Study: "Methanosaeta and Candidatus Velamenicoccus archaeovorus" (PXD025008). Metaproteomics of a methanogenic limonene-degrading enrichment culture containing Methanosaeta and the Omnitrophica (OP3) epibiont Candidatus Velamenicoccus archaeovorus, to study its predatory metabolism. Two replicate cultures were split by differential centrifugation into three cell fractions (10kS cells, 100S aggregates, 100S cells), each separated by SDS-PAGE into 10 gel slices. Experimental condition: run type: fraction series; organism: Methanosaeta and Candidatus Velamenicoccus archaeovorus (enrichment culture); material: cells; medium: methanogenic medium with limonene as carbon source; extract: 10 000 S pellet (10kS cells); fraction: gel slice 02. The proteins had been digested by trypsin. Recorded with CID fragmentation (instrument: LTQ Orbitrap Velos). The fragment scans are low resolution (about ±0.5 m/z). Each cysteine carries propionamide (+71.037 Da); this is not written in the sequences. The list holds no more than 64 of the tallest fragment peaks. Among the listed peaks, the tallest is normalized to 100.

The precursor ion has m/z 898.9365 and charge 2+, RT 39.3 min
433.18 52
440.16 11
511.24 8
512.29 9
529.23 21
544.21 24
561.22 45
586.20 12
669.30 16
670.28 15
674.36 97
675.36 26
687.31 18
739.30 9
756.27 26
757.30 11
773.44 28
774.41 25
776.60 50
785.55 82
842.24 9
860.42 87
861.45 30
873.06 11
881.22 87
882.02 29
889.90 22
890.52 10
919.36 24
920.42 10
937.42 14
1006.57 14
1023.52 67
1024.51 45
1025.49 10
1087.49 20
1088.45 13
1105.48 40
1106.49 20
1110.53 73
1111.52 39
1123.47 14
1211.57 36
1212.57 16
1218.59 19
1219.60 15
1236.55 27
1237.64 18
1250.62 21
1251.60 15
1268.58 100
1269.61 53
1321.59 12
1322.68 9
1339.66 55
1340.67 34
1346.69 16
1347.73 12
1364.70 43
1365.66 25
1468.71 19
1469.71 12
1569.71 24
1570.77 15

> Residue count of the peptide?
17 residues long.

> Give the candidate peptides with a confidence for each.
{"NITEAGTSYSVLQGNDK": 0.99}

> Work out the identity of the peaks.
433.18,y4
440.16,b4-H2O
511.24,b5-H2O
512.29,b5-NH3 or y9^2
529.23,b5
544.21,y5-NH3
561.22,y5
586.20,b6
669.30,b7-H2O
674.36,y6
675.36,y6 M+1
687.31,b7
773.44,y7
785.55,y15^2
860.42,y8
861.45,y8 M+1
889.90,precursor-H2O^2
919.36,b9-H2O
937.42,b9
1006.57,y9-NH3 or b10-H2O
1023.52,y9
1105.48,b11-H2O
1110.53,y10
1111.52,y10 M+1
1123.47,b11
1211.57,y11
1212.57,y11 M+1
1218.59,b12-H2O
1236.55,b12
1237.64,b12 M+1
1250.62,y12-H2O
1268.58,y12
1269.61,y12 M+1
1321.59,y13-H2O
1322.68,y13-H2O M+1
1339.66,y13
1340.67,y13 M+1
1346.69,b13-H2O
1347.73,b13-H2O M+1
1364.70,b13
1365.66,b13 M+1
1468.71,y14
1469.71,y14 M+1
1569.71,y15
1570.77,y15 M+1

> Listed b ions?
b5, b6, b7, b9, b11, b12 and b13.